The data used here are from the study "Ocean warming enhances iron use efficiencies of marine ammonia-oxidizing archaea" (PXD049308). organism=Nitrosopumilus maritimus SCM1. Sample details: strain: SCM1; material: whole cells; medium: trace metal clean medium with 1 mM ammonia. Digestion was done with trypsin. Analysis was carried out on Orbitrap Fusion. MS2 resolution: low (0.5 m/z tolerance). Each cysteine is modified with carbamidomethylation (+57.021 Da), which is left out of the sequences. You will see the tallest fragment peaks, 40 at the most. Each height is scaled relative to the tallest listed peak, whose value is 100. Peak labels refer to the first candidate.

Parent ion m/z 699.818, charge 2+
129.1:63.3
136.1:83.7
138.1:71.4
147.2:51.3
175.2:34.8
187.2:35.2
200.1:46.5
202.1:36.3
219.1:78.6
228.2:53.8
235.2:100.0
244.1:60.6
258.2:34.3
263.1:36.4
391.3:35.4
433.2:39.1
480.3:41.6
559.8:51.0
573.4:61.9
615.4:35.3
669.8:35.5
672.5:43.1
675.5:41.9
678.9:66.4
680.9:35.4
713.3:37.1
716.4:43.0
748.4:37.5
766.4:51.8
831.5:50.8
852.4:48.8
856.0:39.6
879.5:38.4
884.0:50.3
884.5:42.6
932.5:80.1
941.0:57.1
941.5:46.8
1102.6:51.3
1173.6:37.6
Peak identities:
ion	m/z
y1-H2O	129.1
y1	147.2
a2	235.2
y2	244.1
b2	263.1
b3	391.3
b6	748.4
y6	766.4
y7	879.5
Call: YVQEIDEM[Oxidation]MPK
Confidence: leaning
Could also be: YVQEIDEMM[Oxidation]PK [doubtful]
Same sequence; the site is what is uncertain.
Protein's organism: Nitrosopumilus maritimus | Observed mass: 1397.621 Da